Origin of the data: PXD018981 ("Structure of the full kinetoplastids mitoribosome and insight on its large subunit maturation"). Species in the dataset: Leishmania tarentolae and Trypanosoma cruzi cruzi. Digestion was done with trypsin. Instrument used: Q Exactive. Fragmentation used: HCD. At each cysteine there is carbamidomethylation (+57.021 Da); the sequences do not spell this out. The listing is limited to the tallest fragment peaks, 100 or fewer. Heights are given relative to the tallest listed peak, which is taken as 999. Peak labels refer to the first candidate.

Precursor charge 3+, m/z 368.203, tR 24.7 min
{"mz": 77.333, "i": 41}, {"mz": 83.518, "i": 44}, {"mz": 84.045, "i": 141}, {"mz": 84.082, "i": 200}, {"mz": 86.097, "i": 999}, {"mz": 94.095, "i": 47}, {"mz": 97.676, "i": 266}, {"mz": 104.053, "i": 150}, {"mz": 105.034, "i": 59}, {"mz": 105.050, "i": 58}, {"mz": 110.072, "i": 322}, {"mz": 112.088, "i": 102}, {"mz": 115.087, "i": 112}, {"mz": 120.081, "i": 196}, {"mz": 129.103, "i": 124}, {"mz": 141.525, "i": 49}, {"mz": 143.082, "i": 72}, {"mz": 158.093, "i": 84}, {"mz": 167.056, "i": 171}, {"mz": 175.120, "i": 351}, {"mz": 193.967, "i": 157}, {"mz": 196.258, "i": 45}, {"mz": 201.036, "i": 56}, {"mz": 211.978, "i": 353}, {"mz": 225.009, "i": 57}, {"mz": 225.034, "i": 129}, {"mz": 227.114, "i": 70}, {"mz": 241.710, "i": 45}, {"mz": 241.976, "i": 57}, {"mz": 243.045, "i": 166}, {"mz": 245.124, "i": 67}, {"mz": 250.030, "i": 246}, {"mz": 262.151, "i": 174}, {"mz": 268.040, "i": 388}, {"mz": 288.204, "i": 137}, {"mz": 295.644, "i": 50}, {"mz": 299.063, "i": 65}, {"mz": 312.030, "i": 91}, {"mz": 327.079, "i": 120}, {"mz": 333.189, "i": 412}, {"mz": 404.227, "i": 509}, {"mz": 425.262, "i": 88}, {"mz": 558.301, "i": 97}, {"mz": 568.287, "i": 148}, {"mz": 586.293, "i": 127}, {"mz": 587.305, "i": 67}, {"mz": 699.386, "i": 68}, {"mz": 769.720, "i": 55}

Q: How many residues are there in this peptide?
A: It has 11 residues.

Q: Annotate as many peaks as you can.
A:
mz,ion
175.12,y1
262.15,y2
333.19,y3
404.23,y4
586.29,b6
699.39,b7
158.09,y1-NH3
245.12,y2-NH3
568.29,b6-H2O
558.30,a6
86.10,immonium L/I
112.09,immonium R-NH3

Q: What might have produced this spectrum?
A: TSRPGSLAASR
Estimated probability: 99%
Next best: none